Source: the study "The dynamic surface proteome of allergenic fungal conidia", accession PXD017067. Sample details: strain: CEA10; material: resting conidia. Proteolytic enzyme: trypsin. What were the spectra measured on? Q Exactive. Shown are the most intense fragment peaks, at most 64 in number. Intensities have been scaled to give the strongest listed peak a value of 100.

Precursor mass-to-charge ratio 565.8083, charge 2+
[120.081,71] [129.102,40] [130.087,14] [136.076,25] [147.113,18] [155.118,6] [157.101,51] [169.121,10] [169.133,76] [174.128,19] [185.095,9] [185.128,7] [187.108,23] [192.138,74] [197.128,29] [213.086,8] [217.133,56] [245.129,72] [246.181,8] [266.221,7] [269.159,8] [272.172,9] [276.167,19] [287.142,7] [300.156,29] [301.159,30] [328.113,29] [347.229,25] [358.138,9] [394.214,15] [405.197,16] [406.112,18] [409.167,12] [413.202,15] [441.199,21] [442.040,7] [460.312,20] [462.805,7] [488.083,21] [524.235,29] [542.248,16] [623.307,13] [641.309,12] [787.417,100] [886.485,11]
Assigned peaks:
- 120.08: imm F
- 129.10: y1-H2O
- 130.09: y1-NH3
- 147.11: y1
- 217.13: a2
- 245.13: b2
- 246.18: y2
- 328.11: PDD internal
- 347.23: y3
- 394.21: y7++
- 441.20: PDDI internal
- 460.31: y4
- 524.24: PVPDD internal
- 542.25: PDDIT internal
- 641.31: PDDITV internal
- 787.42: y7
- 886.49: y8
Match: FPVPDDITVK (confidence 0.99)
Calculated mass: 1129.6019 Da
Backbone bonds with an ion: 6 of 9
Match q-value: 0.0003
Observed mass: 1129.602 Da
Residues whose order the peaks leave open: F1-P2, P4-D6